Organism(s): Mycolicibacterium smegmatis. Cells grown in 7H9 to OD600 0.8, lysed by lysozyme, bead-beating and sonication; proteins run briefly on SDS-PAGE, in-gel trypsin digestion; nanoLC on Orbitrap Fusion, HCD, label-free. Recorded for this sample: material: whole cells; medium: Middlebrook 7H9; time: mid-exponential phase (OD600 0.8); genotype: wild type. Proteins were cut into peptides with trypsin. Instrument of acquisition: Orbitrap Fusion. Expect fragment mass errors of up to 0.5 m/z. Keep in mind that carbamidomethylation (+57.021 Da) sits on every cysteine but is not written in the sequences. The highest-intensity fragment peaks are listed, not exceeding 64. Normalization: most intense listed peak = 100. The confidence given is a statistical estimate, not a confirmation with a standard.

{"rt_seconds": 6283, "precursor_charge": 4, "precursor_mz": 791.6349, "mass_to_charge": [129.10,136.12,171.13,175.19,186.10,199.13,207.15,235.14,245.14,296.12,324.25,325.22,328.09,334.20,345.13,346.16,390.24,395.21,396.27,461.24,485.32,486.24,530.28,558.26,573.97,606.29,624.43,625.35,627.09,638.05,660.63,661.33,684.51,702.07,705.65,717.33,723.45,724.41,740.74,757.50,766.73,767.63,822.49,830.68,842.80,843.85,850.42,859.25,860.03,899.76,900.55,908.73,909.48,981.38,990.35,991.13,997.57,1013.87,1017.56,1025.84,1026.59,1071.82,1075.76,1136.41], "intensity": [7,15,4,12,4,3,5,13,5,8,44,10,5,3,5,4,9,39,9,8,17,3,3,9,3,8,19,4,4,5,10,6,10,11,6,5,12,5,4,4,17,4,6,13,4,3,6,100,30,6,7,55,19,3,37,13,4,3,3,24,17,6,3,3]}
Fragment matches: {"immonium Y": 136.12, "y1": 175.19, "b2-H2O": 199.13, "b3-H2O": 328.09, "y4": 390.24, "y5": 461.24, "y6-H2O": 606.29, "y6": 624.43, "y6 iso1": 625.35, "y7": 723.45, "y7 iso1": 724.41, "y8": 822.49, "b17^2": 899.76}
Rank 1: DTELDKAVSALHEAFGLGGDDEAVVYAGTGR, 99%
Theoretical neutral mass: 3162.5106 Da | Explained intensity: 15% | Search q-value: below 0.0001 | Source protein: Aspartokinase (ask, I7GFK4) | Residues: 391-421 | Neutral mass: 3162.510 Da